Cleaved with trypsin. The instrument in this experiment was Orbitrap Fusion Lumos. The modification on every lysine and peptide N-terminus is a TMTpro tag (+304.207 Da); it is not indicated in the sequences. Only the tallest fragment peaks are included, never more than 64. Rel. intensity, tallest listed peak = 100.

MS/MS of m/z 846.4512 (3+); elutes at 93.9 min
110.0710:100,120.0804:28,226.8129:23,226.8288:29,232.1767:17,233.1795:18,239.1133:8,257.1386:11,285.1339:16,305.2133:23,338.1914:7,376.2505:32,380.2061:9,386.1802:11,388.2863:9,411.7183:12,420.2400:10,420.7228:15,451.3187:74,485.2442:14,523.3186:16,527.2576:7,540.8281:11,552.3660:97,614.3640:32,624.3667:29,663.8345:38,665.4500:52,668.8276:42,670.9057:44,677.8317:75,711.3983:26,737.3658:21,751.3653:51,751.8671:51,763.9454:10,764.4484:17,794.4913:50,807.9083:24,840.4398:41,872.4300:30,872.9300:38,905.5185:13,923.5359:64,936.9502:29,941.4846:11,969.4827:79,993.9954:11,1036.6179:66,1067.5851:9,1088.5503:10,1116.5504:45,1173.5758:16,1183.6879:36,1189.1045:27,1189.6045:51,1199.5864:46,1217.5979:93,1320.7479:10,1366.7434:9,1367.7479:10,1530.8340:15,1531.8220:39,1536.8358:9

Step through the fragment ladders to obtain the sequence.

Charge 3+ and m/z 846.4512 put the neutral mass of the precursor at 2536.332 Da.

y ladder, starting at 19.018 for water plus a proton, read from the C-terminus:
y1 451.3187: +432.3009 = K(+304.21)
y2 552.3660: +101.0473 = T
y3 665.4500: +113.0840 = L/I
y4 794.4913: +129.0413 = E
y5 923.5359: +129.0446 = E
y6 1036.6179: +113.0820 = L/I
y7 1183.6879: +147.0700 = F
y8 1320.7479: +137.0600 = H
MH+ exceeds the last y ion by 1216.59, corresponding to a gap, not read here

Here is the b series, read from the N-terminus and starting from a proton (1.007):
b1 376.2505: +375.2432 = A with the terminal +304.21
b2 523.3186: +147.0681 = F
b3 624.3667: +101.0481 = T
b4 711.3983: +87.0316 = S
b5 840.4398: +129.0415 = E
b6 969.4827: +129.0429 = E
b7 1116.5504: +147.0677 = F
b8 1217.5979: +101.0475 = T

The peptide assignment is AFTSEEFTHFLEELTK, for which the calculated mass is 2536.335 Da. These steps cannot tell L from I.

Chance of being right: 0.99
Matched peaks:
immonium H 110.0710
immonium F 120.0804
internal-TH 239.1133
internal-HF-CO 257.1386
internal-HF 285.1339
intact tag 305.2133
b1 376.2505
internal-FTH 386.1802
y1 451.3187
b2 523.3186
internal-HFLE 527.2576
y2 552.3660
b3 624.3667
y3 665.4500
b9-H2O++ 668.8276
b9++ 677.8317
b4 711.3983
b10++ 751.3653
b10++ isotope 751.8671
y4 794.4913
b11++ 807.9083
b5 840.4398
b12++ 872.4300
b12++ isotope 872.9300
y5-H2O 905.5185
y5 923.5359
b13++ 936.9502
a6 941.4846
b6 969.4827
y6 1036.6179
a7 1088.5503
b7 1116.5504
y7 1183.6879
a8 1189.6045
b8-H2O 1199.5864
b8 1217.5979
y8 1320.7479